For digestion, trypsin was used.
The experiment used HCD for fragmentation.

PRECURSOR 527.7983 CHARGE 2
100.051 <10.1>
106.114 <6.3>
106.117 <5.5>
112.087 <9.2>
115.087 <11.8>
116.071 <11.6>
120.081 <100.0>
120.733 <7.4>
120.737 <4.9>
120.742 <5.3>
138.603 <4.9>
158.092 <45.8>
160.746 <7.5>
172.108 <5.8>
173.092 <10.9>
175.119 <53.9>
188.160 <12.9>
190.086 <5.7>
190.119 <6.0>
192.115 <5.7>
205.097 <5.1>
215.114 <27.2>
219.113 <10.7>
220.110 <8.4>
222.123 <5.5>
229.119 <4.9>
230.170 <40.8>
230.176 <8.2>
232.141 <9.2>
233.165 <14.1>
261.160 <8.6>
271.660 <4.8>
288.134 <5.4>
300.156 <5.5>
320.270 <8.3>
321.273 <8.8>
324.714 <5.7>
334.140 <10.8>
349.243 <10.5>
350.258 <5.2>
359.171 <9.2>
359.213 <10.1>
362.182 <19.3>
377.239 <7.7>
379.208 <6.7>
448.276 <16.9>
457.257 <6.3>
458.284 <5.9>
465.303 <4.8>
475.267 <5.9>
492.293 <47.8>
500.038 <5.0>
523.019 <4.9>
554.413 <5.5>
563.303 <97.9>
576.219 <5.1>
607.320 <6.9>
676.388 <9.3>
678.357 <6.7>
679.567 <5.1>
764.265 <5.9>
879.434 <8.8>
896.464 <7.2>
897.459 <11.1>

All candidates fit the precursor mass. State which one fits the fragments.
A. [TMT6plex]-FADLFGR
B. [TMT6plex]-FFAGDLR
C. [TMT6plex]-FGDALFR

The peptide is [TMT6plex]-FADLFGR (A). b and y ions matched to peaks: 10 for A, 3 for B and 3 for C.

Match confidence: 0.99
Assigned peaks: imm. R-NH3 = 112.087, imm. F = 120.081, y_1-NH3 = 158.092, y_1 = 175.119, internal FG = 205.097, y_2-NH3 = 215.114, internal DL = 229.119, intact tag = 230.170, y_2 = 232.141, internal LF-CO = 233.165, internal LF = 261.160, internal ADL = 300.156, a_1 = 349.243, y_3-NH3 = 362.182, b_1 = 377.239, y_3 = 379.208, b_2 = 448.276, y_4-NH3 = 475.267, y_4 = 492.293, b_3 = 563.303, y_5 = 607.320, b_4 = 676.388, y_6 = 678.357